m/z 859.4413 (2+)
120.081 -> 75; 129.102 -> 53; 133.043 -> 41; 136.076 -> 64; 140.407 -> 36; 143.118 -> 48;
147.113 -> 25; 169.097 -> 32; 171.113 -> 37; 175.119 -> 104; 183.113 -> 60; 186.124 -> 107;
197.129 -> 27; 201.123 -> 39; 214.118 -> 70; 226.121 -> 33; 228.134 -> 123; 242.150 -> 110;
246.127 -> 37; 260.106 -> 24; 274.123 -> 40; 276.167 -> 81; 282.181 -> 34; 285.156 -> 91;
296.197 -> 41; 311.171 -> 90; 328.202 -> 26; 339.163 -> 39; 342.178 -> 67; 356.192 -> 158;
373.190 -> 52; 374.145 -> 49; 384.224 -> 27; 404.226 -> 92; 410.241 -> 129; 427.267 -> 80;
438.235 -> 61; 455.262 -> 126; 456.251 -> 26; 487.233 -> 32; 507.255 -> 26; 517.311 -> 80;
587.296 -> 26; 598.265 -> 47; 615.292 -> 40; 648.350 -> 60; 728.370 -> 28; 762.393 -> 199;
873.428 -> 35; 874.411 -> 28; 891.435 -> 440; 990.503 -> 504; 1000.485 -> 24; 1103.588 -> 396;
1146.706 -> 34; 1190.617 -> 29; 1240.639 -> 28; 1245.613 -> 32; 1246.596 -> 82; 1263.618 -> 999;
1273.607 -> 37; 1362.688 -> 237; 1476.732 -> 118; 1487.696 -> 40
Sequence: AGINVC[Carbamidomethyl]LVENMLQTR (99%)
Chemical formula: C71H124N22O23S2
Monoisotopic mass: 1716.8651 Da
Error: +1.7 ppm
Matched intensity: 81%
Order taken from the database: A1-I3
Fragment ions:
  175.119 y1
  276.167 y2
  404.226 y3
  517.311 y4
  648.350 y5
  762.393 y6
  891.435 y7
  990.503 y8
  1103.588 y9
  1263.618 y10
  1362.688 y11
  1476.732 y12
  242.150 b3
  356.192 b4
  455.262 b5
  615.292 b6
  728.370 b7
  873.428 y7-H2O
  874.411 y7-NH3
  1245.613 y10-H2O
  1246.596 y10-NH3
  339.163 b4-NH3
  438.235 b5-NH3
  598.265 b6-NH3
  427.267 a5
  587.296 a6
  143.118 int GI-CO
  171.113 int GI
  186.124 int NV-CO
  214.118 int NV
  228.134 int IN
  246.127 int C[Carbamidomethyl]L-CO
  260.106 int VC[Carbamidomethyl]
  274.123 int C[Carbamidomethyl]L
  285.156 int GIN
  373.190 int VC[Carbamidomethyl]L
  384.224 int GINV
  487.233 int INVC[Carbamidomethyl]
  133.043 imm(C(cam))

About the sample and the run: Recorded for this sample: organism: Metallosphaera javensis; material: whole cells; treatment: none (host monoculture). The protease here was trypsin. Run on Orbitrap Exploris 480, fragmented with HCD.